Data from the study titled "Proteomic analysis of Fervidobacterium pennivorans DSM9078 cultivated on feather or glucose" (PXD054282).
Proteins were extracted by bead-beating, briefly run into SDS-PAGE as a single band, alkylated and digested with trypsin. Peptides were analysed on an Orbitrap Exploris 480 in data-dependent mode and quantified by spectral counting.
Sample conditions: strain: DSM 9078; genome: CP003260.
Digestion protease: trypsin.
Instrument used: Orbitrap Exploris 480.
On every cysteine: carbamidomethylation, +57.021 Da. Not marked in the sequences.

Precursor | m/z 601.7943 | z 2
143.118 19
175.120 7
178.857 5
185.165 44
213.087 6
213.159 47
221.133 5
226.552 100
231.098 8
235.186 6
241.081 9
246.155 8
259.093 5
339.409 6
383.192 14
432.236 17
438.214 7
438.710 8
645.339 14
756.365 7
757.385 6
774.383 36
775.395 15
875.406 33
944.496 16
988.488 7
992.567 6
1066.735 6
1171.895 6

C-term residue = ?
That is arginine (R).

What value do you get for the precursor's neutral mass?
(m/z − 1.00728) × 2 = 1201.574 Da.

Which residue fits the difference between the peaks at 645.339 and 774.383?
The residue mass of glutamate (E) is 129.043, which matches the gap of 129.044.

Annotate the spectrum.
774.38 y6+
432.24 y3+
944.50 y8+
645.34 y5+
241.08 b2-H2O+
246.16 y2+
231.10 a2+
175.12 y1+
259.09 b2+

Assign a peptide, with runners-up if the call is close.
EEGIENVWAR
Match confidence: very high

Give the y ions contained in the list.
y1, y2, y3, y5, y6 and y8.